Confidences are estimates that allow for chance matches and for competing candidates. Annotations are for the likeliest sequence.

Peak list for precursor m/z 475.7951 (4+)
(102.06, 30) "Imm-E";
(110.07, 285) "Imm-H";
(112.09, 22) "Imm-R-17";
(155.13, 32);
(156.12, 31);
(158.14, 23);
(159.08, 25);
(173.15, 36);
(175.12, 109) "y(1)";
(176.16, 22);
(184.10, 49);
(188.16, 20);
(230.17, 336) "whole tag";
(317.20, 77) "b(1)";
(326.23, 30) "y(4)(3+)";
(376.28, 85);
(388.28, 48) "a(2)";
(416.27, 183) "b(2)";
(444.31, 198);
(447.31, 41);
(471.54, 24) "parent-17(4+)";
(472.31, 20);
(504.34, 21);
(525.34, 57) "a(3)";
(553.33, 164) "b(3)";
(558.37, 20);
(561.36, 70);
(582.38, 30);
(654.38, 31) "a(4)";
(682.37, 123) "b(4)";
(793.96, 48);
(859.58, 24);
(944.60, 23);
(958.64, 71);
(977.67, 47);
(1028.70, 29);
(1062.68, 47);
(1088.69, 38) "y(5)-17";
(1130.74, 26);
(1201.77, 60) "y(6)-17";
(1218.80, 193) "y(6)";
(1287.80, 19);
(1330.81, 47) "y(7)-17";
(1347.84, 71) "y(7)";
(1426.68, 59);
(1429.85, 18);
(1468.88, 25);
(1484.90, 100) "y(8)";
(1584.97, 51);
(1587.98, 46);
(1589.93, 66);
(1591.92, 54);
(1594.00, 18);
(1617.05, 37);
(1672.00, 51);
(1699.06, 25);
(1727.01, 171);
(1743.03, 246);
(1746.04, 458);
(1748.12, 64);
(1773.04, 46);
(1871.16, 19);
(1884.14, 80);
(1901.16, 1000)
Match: [TMT6plex]-SVHELEK[TMT6plex]SK[TMT6plex]R - firm, 99%
Share of listed intensity explained: 36% | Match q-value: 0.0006 | Organism: Homo sapiens | Order taken from the database: L5-E6, K7-K9

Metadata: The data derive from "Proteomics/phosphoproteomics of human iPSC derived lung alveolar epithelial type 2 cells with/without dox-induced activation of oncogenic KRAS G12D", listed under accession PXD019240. The sample was obtained from Homo sapiens. Digestion: trypsin. Run on Q Exactive HF-X. Fragments with a clear isotope pattern were recalculated as singly charged ions.